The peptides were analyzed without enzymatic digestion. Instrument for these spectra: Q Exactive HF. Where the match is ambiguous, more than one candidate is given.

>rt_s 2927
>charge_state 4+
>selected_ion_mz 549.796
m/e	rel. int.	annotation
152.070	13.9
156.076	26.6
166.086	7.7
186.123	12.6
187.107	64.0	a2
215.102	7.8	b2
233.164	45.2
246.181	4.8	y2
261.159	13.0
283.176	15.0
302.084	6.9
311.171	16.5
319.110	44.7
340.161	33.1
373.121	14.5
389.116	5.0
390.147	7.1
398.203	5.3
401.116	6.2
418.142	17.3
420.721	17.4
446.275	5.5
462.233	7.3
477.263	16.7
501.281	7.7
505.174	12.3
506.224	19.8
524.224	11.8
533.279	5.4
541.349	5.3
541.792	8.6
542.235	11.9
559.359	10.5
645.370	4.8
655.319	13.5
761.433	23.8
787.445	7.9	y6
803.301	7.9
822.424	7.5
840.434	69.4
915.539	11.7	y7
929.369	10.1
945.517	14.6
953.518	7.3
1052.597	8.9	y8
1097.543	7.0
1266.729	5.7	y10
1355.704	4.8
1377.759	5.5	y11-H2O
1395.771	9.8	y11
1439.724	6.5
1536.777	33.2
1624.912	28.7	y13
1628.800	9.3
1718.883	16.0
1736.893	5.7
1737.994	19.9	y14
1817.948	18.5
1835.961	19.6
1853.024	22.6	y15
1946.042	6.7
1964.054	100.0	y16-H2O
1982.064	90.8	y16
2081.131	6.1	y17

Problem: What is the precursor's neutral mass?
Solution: From (m/z − 1.00728) × 4 we get 2195.155 Da.

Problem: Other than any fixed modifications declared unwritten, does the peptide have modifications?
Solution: None to report.

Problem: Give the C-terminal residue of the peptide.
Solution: Lysine [K].

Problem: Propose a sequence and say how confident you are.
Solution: DVEDLTKETLHKQYHLVK, 0.99

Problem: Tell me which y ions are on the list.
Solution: y2, y6, y7, y8, y10, y11, y13, y14, y15, y16 and y17.

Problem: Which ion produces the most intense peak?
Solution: m/z 1964.054 is identified as y16-H2O, representing the last 16 residues (EDLTKETLHKQYHLVK), charge 1+ after loss of water.

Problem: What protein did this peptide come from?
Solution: Legumain (LGMN, Q99538, Homo sapiens), residues 242 to 259.